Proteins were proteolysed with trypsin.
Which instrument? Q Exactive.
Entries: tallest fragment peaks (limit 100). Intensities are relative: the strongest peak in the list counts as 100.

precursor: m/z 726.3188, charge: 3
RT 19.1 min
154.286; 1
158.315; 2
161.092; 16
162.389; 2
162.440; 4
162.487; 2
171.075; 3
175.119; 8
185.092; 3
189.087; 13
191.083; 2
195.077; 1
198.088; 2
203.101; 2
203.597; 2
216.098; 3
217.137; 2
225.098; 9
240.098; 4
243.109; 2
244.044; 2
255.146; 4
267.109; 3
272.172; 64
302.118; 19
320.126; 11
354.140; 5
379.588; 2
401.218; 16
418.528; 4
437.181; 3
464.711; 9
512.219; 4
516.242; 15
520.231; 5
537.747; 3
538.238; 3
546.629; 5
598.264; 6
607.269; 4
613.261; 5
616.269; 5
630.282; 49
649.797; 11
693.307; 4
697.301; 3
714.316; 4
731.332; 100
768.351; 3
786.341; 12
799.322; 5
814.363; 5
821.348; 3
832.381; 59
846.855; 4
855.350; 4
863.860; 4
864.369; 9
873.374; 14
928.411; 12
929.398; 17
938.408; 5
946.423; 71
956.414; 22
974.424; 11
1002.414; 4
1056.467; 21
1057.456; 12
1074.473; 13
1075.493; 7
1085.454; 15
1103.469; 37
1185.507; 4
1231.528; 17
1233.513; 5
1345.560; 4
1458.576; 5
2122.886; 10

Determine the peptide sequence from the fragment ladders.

The precursor at m/z 726.3188, charge 3+, has a neutral mass of 2175.935 Da.

Reading from the C-terminal end, the y series starts at water plus a proton (19.018):
y1 175.119: +156.101 = R
y2 272.172: +97.053 = P
y3 401.218: +129.046 = E
y4 516.242: +115.024 = D
y5 630.282: +114.040 = N
y6 731.332: +101.050 = T
y7 832.381: +101.049 = T
y8 946.423: +114.042 = N
y9 1074.473: +128.050 = Q
Final y -> MH+: 1102.47 = a gap, left open

b ladder from the N-terminus, baseline proton = 1.007:
b2 189.087: +188.080 = a gap (could be G + M, or S + T, in either order)
b3 320.126: +131.039 = M
b? 786.341: +466.215 = a gap, left open
b? 873.374: +87.033 = S
b? 974.424: +101.050 = T
b? 1103.469: +129.045 = E
b? 1231.528: +128.059 = Q
b? 1345.560: +114.032 = N

That gives {188.080}M{466.215}STEQNTTNDEPR; these steps do not settle the rest.

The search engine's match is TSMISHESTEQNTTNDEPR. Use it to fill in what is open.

- TS: calculated 188.080, observed 188.080
- ISHE: calculated 466.218, observed 466.215
Whole peptide: calculated 2175.934 Da, measured 2175.935.

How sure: 99%
Peak assignments: 161.092 a2, 171.075 b2-18, 175.119 y1, 185.092 internal-TT-18, 189.087 b2, 198.088 internal-NT-18, 203.101 internal-TT, 216.098 internal-NT, 225.098 internal-SH, 243.109 internal-QN, 255.146 y2-17, 267.109 internal-HE, 272.172 y2, 302.118 b3-18, 320.126 b3, 354.140 internal-SHE, 401.218 y3, 464.711 y8-18^2+, 516.242 y4, 537.747 y9^2+, 607.269 b11-18^2+, 613.261 y5-17, 616.269 b11^2+, 630.282 y5, 714.316 y6-17, 731.332 y6, 786.341 b7, 814.363 y7-18, 832.381 y7, 863.860 y15-18^2+, 864.369 y15-17^2+, 873.374 b8, 928.411 y8-18, 946.423 y8, 956.414 b9-18, 974.424 b9, 1056.467 y9-18, 1057.456 y9-17, 1074.473 y9, 1085.454 b10-18, 1103.469 b10, 1185.507 y10-18, 1231.528 b11, 1345.560 b12